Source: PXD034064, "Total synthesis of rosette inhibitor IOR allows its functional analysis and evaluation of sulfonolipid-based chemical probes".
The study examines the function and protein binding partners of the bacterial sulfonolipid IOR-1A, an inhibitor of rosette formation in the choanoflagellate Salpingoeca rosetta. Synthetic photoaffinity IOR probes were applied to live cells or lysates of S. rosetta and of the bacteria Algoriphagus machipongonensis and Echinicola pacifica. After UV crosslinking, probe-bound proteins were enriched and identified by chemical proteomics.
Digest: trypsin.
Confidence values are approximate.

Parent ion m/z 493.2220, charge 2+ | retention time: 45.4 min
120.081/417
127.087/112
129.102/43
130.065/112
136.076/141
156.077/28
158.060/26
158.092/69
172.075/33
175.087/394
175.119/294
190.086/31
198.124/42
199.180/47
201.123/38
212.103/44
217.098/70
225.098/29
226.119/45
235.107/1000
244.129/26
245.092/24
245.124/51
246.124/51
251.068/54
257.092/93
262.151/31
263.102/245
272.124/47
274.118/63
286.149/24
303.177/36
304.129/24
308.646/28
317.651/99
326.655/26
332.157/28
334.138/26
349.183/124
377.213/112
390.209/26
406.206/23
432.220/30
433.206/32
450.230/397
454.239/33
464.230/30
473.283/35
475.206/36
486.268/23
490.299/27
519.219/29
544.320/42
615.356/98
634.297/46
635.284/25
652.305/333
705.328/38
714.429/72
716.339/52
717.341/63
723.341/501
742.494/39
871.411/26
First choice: DFAW[Oxidation]TSSR
Confidence in the match: fairly confident
Modifications: oxidation on W4
Explained intensity: 63%
Neutral mass: 984.429 Da
Order not fixed by the main ion series: D1-F2
Assigned peaks:
- a2, 235.107
- y6, 723.341
- imm. F, 120.081
- y4, 450.230
- y5, 652.305
- y1, 175.119
- b2, 263.102
- y3, 349.183
- y5-H2O 2+, 317.651
- y1-NH3, 158.092
- internal AW[Oxidation], 274.118
- internal AW[Oxidation]-CO, 246.124
- y2-NH3, 245.124
- y5-H2O, 634.297
- y6-H2O, 705.328
- y4-NH3, 433.206
- y2, 262.151
- y4-H2O, 432.220
- y3-NH3, 332.157
- b3, 334.138
- y5 2+, 326.655
- y5-NH3, 635.284
- b2-H2O, 245.092
- internal W[Oxidation]T, 304.129